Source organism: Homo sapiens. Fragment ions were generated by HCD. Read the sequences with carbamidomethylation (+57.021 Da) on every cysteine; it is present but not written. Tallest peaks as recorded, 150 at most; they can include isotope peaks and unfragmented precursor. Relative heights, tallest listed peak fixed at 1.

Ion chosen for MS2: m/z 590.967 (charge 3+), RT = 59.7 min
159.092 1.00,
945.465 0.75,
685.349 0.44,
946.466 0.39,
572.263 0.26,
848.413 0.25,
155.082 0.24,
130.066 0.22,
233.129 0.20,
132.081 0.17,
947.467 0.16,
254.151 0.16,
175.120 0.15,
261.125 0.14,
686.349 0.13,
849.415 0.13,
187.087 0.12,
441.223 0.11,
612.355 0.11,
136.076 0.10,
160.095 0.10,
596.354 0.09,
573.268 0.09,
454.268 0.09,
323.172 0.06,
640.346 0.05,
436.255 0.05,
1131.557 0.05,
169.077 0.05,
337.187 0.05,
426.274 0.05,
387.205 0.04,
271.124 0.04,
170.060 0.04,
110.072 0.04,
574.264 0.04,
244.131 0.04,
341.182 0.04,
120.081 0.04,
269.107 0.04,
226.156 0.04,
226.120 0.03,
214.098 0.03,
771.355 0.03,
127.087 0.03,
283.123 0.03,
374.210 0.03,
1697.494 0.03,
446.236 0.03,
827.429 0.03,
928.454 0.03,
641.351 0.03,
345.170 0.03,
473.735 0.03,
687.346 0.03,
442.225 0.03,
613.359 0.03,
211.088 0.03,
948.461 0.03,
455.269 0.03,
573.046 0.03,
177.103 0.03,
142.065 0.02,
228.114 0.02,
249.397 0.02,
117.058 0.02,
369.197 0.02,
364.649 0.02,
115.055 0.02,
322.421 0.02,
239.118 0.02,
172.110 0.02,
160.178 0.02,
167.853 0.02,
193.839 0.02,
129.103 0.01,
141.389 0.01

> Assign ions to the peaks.
175.12 (y1 +R), 441.22 (y3 +HE), 572.26 (y4 +M), 685.35 (y5 +L), 848.41 (y6 +Y), 945.47 (y7 +P), 155.08 (b2 +PG), 254.15 (b3 +V), 341.18 (b4 +S), 454.27 (b5 +L), 640.35 (b6 +W), 323.17 (b4-H2O), 436.26 (b5-H2O), 127.09 (a2), 226.16 (a3), 426.27 (a5), 612.36 (a6), 226.12 (internal GVS-H2O), 233.13 (internal PY-CO), 244.13 (internal GVS), 261.13 (internal PY), 269.11 (internal MH), 369.20 (internal SLW-H2O), 374.21 (internal PYL), 387.21 (internal SLW), 771.36 (internal PYLMHE), 110.07 (immonium H), 136.08 (immonium Y), 159.09 (immonium W), 160.10 (immonium W iso1), 442.23 (y3 iso1), 455.27 (b5 iso1), 573.27 (y4 iso1), 613.36 (a6 iso1), 641.35 (b6 iso1), 686.35 (y5 iso1), 849.42 (y6 iso1), 946.47 (y7 iso1), 947.47 (y7 iso2)

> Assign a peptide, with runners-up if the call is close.
PGVSLWWPYLMHER [very strong, 99%]

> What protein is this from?
Beta-glucuronidase (GUSB, P08236), residues 283 to 296.